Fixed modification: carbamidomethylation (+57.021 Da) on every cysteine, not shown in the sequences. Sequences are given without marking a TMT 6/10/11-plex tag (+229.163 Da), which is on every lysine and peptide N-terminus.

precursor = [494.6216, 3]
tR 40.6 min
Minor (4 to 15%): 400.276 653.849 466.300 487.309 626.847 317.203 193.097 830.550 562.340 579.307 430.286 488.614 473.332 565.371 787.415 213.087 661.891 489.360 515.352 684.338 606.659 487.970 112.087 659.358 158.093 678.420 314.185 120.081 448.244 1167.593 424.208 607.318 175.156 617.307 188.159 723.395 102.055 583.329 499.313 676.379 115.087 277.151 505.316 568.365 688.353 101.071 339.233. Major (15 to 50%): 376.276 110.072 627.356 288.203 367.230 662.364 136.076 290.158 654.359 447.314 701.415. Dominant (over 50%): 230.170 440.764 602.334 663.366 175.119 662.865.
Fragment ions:
175.119: y1 +R
440.764: y5++
583.329: y8++ +IGD
317.203: b1 +S
430.286: b2 +I
487.309: b3 +G
602.334: b4 +D
659.358: b5 +G
787.415: b6 +Q
158.093: y1-NH3
515.352: y2-NH3
678.420: y3-NH3
488.614: parent-H2O+++
101.071: imm(Q)
112.087: imm(R-NH3)
136.076: imm(Y)
230.170: whole tag
Proposed peptides:
#1 SIGDGQYKR, confident
Elemental formula: C59[13C]8H110N16[15N]2O19 | Precursor error: +1.8 ppm | Explained intensity: 40% | Bond coverage: 7 of 8 | Protein match: Integrin-linked kinase-associated serine/threonine phosphatase 2C (Ilkap, Q8R0F6) | Protein positions: 292-300

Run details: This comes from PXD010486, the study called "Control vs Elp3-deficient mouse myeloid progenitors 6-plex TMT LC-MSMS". The sample is from Mus musculus. Conditions of this sample: material: bone marrow myeloid progenitor cells (Lineage- Sca1- Kit+); genotypes mixed: control (Elp3 floxed) and Elp3-deficient (Elp3 floxed vav-iCre), 3 each. Proteolysis was carried out with trypsin. Acquisition instrument: Q Exactive.